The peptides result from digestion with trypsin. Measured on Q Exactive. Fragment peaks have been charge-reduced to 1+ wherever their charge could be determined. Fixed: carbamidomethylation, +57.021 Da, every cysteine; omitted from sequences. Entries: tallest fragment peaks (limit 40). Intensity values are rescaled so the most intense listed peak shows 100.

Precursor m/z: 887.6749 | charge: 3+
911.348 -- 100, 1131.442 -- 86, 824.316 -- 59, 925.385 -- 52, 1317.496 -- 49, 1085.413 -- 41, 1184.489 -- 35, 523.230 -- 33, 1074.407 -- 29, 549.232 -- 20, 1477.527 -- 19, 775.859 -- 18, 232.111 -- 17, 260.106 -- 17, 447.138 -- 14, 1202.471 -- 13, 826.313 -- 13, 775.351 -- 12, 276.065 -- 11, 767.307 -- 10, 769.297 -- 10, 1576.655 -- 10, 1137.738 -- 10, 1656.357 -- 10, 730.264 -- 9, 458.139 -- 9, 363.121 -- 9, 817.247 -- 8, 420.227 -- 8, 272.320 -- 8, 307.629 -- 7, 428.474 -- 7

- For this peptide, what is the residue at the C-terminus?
  It is arginine (R).

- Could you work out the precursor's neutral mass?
  Subtract 1.00728 from the m/z and multiply the result by 3: 2660.003 Da.

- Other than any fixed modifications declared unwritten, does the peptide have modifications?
  Nope.

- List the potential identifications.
  GHGLCEDGVCVCDAGYSGEDCSTR 0.99

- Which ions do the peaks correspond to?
  internal VC-CO 232.111, internal VC 260.106, internal CD 276.065, y4 523.230, b13++ 730.264, y6 767.307, b7 769.297, y7 824.316, b8 826.313, y8 911.348, b9 925.385, y9 1074.407, b10 1085.413, y10 1131.442, b11 1184.489, y11 1202.471, y12 1317.496, y13 1477.527

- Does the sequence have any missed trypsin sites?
  None were missed.